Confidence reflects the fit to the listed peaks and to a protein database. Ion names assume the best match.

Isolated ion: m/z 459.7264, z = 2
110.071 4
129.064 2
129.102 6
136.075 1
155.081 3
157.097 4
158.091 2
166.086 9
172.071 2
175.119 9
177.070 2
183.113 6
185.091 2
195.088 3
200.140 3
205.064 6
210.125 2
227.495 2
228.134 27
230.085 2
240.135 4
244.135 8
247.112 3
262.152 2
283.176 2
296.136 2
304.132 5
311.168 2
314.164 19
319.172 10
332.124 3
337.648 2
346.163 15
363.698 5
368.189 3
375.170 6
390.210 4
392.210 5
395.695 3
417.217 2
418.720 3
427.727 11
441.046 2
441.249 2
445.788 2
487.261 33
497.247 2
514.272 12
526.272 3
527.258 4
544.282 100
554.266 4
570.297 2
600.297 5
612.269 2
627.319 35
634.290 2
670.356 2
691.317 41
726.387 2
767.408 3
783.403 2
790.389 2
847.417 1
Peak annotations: 175.119 -> y1, 262.152 -> y2, 319.172 -> y3, 390.210 -> y4, 487.261 -> y5, 244.135 -> y5^2+, 544.282 -> y6, 691.317 -> y7, 346.163 -> y7^2+, 790.389 -> y8, 395.695 -> y8^2+, 847.417 -> y9, 129.064 -> b2, 228.134 -> b3, 375.170 -> b4, 158.091 -> y1-NH3, 526.272 -> y6-H2O, 527.258 -> y6-NH3, 627.319 -> y7-CH4SO, 314.164 -> y7-CH4SO^2+, 337.648 -> y7-NH3^2+, 726.387 -> y8-CH4SO, 363.698 -> y8-CH4SO^2+, 210.125 -> b3-H2O, 200.140 -> a3, 427.727 -> p-CH4SO^2+, 129.102 -> GV-CO internal, 155.081 -> GP internal, 157.097 -> GV internal, 177.070 -> M(ox)G-CO internal, 205.064 -> M(ox)G internal, 247.112 -> VM(ox) internal, 304.132 -> GVM(ox) internal
Call: AGVM(ox)GPAGSR
Conf.: 0.99
Theoretical neutral mass: 917.4389 Da; Mass error: -0.7 ppm; Matched intensity: 79%; Cleavages seen: 9 of 9; Species: Bos taurus; Neutral mass: 917.438 Da; Stretches of unproven order: none

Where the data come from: Sample origin: Bos taurus. Experimental condition: strain: Holstein; material: rumen epithelium. The peptides come from proteins digested with trypsin. Instrument = Q Exactive HF; fragmentation = HCD.